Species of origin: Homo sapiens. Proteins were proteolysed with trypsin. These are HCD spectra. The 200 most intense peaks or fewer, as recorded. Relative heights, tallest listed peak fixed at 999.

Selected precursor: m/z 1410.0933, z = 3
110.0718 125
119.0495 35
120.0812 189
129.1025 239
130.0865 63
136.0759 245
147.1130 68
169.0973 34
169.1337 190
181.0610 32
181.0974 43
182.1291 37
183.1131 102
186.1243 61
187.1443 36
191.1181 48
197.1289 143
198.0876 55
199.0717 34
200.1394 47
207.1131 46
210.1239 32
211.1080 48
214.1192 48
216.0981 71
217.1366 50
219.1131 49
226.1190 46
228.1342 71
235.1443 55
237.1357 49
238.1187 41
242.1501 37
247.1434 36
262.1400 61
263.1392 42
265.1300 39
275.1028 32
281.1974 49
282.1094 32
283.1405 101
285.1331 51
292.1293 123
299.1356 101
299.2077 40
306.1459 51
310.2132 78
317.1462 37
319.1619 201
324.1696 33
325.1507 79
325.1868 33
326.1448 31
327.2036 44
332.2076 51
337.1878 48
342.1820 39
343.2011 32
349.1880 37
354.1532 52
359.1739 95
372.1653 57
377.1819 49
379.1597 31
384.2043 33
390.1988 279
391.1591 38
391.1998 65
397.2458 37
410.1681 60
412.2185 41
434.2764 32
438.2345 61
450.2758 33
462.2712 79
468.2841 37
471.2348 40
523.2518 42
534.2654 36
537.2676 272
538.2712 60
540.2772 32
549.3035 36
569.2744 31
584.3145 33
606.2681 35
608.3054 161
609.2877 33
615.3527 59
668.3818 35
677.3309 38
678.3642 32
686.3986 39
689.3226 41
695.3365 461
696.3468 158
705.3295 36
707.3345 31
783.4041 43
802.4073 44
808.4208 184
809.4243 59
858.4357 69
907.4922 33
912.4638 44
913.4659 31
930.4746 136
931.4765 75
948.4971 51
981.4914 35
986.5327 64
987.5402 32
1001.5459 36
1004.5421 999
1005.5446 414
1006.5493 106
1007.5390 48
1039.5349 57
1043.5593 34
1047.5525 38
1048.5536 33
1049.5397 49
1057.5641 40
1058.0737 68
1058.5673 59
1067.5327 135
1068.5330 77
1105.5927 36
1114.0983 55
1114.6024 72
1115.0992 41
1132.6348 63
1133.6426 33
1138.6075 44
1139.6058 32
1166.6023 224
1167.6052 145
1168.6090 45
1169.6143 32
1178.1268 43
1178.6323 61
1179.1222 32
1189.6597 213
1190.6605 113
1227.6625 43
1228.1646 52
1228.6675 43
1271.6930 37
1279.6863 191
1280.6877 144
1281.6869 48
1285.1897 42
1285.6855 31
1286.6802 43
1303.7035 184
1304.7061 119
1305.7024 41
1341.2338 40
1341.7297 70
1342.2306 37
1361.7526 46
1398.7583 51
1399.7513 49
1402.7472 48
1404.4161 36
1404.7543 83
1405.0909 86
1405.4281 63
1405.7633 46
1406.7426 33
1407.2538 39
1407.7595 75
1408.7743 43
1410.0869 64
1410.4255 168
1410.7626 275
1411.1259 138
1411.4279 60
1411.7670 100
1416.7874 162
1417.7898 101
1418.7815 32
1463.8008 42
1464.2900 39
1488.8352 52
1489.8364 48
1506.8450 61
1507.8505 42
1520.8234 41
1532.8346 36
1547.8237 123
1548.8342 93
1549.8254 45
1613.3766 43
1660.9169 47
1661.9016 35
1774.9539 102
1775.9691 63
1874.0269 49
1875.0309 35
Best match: KGIYSFSFHVIKVYQSQTIQVNLMLNGKPVISAFAGDK
Confidence: confident, 99%
Modifications: none | Chemical formula: C196H307N49O53S | Precursor mass error: +0.6 ppm | Matched intensity: 79% | Protein: Cerebellin-4 (CBLN4, Q9NTU7) | Location: 117-154 | Residues whose order the peaks leave open: K1-G2, F6-S7, K12-V13, Y14-T18
Assigned peaks: y1 = 147.11 | y2 = 262.14 | y3 = 319.16 | y4 = 390.20 | y5 = 537.27 | y6 = 608.31 | y7 = 695.34 | y8 = 808.42 | y9 = 907.49 | y10 = 1004.54 | y11 = 1132.63 | y12 = 1189.66 | y13 = 1303.70 | y14 = 1416.79 | y15 = 1547.82 | y16 = 1660.92 | y17 = 1774.95 | y18 = 1874.03 | y19^2+ = 1001.55 | b2 = 186.12 | b3 = 299.21 | b4 = 462.27 | b5 = 549.30 | b7 = 783.40 | b8 = 930.47 | b9 = 1067.53 | b9^2+ = 534.27 | b10 = 1166.60 | b11 = 1279.69 | b13 = 1506.85 | b18^2+ = 1057.56 | b19^2+ = 1114.10 | b20^2+ = 1178.13 | b21^2+ = 1227.66 | b23^2+ = 1341.23 | b24^2+ = 1406.74 | y1-H2O = 129.10 | y1-NH3 = 130.09 | y7-H2O = 677.33 | y10-H2O = 986.53 | y13-NH3 = 1286.68 | y26-NH3^2+ = 1402.75 | b2-NH3 = 169.10 | b3-H2O = 281.20 | b6-H2O = 678.36 | b8-H2O = 912.46 | b13-H2O = 1488.84 | b19-NH3^2+ = 1105.59 | a4 = 434.28 | a9 = 1039.53 | a10 = 1138.61 | parent-NH3^3+ = 1404.42 | parent^3+ = 1410.09 | PV-CO internal = 169.13 | AF-CO internal = 191.12 | PV internal = 197.13 | QS-H2O internal = 198.09 | QV-CO internal = 200.14 | VN internal = 214.12 | QS internal = 216.10 | AF internal = 219.11 | QV internal = 228.13 | VY-CO internal = 235.14 | HV internal = 237.14 | IQ internal = 242.15 | VY internal = 263.14 | FH internal = 285.13 | YQ internal = 292.13 | SQT-H2O internal = 299.14 | SAF internal = 306.15 | PVI internal = 310.21 | SQT internal = 317.15 | QTI-H2O internal = 325.19 | VNL internal = 327.20 | QTI internal = 343.20 | NLM internal = 359.17 | SFH internal = 372.17 | SAFA internal = 377.18 | YQS internal = 379.16 | FHV internal = 384.20 | FAGD internal = 391.16 | VYQ internal = 391.20 | PVIS internal = 397.25 | PVISA internal = 468.28 | SFHV internal = 471.23 | PVISAF internal = 615.35 | immonium H = 110.07 | immonium F = 120.08 | immonium Y = 136.08 | y5 isotope = 538.27 | y8 isotope = 809.42 | b8-H2O isotope = 913.47 | b8 isotope = 931.48 | y10-H2O isotope = 987.54 | y10 isotope = 1005.54 | y10 2nd isotope = 1006.55 | b18^2+ isotope = 1058.07 | b18^2+ 2nd isotope = 1058.57 | b9 isotope = 1068.53 | b19^2+ isotope = 1114.60 | b19^2+ 2nd isotope = 1115.10 | y11 isotope = 1133.64 | a10 isotope = 1139.61 | b10 isotope = 1167.61 | b10 2nd isotope = 1168.61 | b10 3rd isotope = 1169.61 | b20^2+ isotope = 1178.63 | y12 isotope = 1190.66 | b21^2+ isotope = 1228.16 | b21^2+ 2nd isotope = 1228.67 | b11 isotope = 1280.69 | b11 2nd isotope = 1281.69 | y13 isotope = 1304.71 | y13 2nd isotope = 1305.70 | b23^2+ isotope = 1341.73 | b23^2+ 2nd isotope = 1342.23 | parent-NH3^3+ isotope = 1404.75 | parent-NH3^3+ 2nd isotope = 1405.09 | parent-NH3^3+ 3rd isotope = 1405.43 | b24^2+ isotope = 1407.25 | b24^2+ 2nd isotope = 1407.76 | parent^3+ isotope = 1410.43 | parent^3+ 2nd isotope = 1410.76 | y14 isotope = 1417.79 | y14 2nd isotope = 1418.78 | b13-H2O isotope = 1489.84 | b13 isotope = 1507.85 | y15 isotope = 1548.83 | y15 2nd isotope = 1549.83 | y17 isotope = 1775.97 | y18 isotope = 1875.03